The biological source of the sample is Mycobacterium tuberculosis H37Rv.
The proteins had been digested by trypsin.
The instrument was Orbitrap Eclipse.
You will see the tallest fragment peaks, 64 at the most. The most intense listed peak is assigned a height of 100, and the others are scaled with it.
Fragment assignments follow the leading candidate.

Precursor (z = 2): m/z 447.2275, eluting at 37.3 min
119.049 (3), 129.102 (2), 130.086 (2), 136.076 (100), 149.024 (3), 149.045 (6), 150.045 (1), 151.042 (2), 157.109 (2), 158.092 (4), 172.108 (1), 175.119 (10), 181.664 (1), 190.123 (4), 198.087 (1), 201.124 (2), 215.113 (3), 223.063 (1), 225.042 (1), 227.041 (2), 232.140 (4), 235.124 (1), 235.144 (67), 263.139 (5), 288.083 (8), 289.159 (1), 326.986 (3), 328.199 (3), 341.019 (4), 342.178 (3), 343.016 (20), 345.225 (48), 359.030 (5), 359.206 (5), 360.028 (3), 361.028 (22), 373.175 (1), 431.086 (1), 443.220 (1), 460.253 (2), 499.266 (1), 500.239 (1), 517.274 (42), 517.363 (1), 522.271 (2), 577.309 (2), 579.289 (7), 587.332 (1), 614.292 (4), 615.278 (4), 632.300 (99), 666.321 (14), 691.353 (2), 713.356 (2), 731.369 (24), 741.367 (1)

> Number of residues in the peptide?
9 residues long.

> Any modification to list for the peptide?
The answer is no.

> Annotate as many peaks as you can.
136.076 [immonium Y]; 632.300 [b7]; 666.321 [y6]; 175.119 [y1]; 579.289 [y5]; 359.206 [y3]; 158.092 [y1-NH3]; 614.292 [b7-H2O]; 342.178 [y3-NH3]; 522.271 [y4]; 157.109 [y1-H2O]; 201.124 [internal LS]

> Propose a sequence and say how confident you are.
GGLSGYPSR
Probability: 99%
Likely also present: YVDGDLGR, 2+, precursor 447.72. Ions: 232.140 [y2]; 263.139 [b2]; 345.225 [y3]; 460.253 [y4]; 517.274 [y5]; 731.369 [y7]